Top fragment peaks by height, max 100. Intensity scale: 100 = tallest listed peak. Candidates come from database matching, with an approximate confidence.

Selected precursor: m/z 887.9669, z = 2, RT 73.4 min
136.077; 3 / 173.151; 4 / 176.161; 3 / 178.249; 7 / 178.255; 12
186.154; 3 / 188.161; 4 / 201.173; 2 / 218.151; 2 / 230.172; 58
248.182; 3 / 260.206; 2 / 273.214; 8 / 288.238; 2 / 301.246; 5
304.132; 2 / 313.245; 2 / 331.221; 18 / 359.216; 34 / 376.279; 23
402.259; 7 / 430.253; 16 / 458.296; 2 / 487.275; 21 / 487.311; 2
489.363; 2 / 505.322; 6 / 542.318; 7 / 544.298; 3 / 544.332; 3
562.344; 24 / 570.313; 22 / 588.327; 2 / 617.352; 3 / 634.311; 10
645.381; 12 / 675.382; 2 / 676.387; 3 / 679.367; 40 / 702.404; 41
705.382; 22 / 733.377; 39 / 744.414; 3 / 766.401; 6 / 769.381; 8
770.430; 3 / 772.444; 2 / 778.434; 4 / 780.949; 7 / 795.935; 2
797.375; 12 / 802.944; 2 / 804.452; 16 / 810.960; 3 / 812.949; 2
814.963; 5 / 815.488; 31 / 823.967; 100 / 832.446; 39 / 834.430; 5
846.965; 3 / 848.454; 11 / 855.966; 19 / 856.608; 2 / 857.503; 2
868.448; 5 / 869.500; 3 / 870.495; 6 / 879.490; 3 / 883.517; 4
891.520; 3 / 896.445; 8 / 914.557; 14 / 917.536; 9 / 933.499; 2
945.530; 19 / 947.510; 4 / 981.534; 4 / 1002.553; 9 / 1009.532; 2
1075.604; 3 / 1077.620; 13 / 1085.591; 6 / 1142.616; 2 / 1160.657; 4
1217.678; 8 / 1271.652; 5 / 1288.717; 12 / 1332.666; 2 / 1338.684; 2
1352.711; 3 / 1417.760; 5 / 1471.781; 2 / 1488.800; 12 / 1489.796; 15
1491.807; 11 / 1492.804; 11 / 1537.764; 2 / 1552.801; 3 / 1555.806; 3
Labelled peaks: imm Y = 136.08, whole tag = 230.17, a(1) = 331.22, b(1) = 359.22, y(1) = 376.28, a(2) = 402.26, b(2) = 430.25, b(3) = 487.28, y(2)-H2O = 487.31, y(2) = 505.32, y(3)-H2O = 544.33, y(3) = 562.34, b(4)-CH4SO = 570.31, b(4) = 634.31, y(4)-CH4SO = 645.38, y(5)-CH4SO = 702.40, b(5)-CH4SO = 733.38, y(5) = 766.40, a(5) = 769.38, b(5) = 797.38, y(6)-CH4SO = 815.49, b(6)-CH4SO = 832.45, precursor-CH4SO++ = 855.97, a(6) = 868.45, y(6) = 879.49, b(6) = 896.45, y(7)-CH4SO = 914.56, b(7)-CH4SO = 945.53, a(7) = 981.53, b(8)-CH4SO = 1002.55, b(7) = 1009.53, y(8)-CH4SO = 1077.62, y(11)-CH4SO = 1352.71
Assignment: [TMT6plex]-EAGM[Oxidation]YVIGM[Oxidation]GEK[TMT6plex] - 99%
Modified residues: a TMT 6/10/11-plex tag on the N-terminus, oxidation on M4, oxidation on M9 and a TMT 6/10/11-plex tag on K12; Chemical formula: C71[13C]8H129N15[15N]2O24S2; Matched intensity: 54%; Bonds covered: 10 of 11; From protein: HTH OST-type domain-containing protein (Dhaf_2652, B8FW66); Location: 113-124; Taxon: Desulfitobacterium hafniense; Precursor neutral mass: 1773.919 Da; Residues the ladder does not order: G8-M9

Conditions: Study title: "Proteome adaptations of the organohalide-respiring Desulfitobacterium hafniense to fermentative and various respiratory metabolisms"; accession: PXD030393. In terms of species, the sample is from Desulfitobacterium hafniense DCB-2. Conditions of this sample: strain: DCB-2; material: cells; extract: OFF-Gel peptide fraction; fraction: 02. Proteins were cut into peptides with trypsin. The spectra come from Orbitrap Fusion Lumos, and fragmentation was by HCD.